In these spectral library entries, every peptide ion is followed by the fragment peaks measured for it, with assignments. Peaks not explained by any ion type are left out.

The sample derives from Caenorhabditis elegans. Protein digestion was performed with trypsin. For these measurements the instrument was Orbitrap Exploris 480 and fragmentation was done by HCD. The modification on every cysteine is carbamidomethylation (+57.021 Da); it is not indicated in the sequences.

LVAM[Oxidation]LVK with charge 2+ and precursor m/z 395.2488
BEGIN PEAKS
129.102(19) y1-H2O
130.086(12) y1-NH3
147.112(56) y1
185.164(100) a2
213.158(18) b2
246.181(9) y2
318.146(7) internal VAM[Oxidation]
332.162(15) internal AM[Oxidation]L
359.263(11) y3
431.229(13) b4
513.337(58) y5-CH4SO
577.335(77) y5
612.405(23) y6-CH4SO
676.404(19) y6
END PEAKS
Chance of being right: 0.98